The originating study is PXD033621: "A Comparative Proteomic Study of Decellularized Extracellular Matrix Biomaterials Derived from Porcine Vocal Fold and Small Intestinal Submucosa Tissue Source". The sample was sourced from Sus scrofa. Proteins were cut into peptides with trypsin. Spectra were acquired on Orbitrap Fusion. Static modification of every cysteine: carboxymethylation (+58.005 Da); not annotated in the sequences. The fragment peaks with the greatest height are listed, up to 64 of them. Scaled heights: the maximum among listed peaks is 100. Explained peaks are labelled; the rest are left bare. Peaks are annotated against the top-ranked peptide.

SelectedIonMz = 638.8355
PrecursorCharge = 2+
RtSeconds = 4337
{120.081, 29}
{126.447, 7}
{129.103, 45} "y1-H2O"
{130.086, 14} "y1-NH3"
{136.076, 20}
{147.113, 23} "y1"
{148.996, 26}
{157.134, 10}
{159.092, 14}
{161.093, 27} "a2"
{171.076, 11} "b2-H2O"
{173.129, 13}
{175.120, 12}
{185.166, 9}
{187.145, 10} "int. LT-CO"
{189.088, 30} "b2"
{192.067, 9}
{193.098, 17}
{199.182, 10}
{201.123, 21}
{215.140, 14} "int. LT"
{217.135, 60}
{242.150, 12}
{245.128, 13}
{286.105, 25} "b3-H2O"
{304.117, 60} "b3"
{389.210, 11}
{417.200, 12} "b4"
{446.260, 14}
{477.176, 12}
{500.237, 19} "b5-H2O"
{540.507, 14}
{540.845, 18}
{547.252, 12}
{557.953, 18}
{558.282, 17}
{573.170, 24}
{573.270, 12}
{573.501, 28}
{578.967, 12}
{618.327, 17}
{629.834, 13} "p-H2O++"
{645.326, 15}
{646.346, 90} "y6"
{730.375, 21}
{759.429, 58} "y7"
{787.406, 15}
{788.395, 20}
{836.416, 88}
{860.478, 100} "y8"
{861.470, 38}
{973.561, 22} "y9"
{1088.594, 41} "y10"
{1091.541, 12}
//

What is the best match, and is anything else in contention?
TSDLTLGDIVDK (confidence 0.99)

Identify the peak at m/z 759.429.
The peak at m/z 759.429 is the ion y7, which here means the last 7 residues (LGDIVDK), charge 1+.

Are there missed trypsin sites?
None.

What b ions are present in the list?
b2, b3 and b4.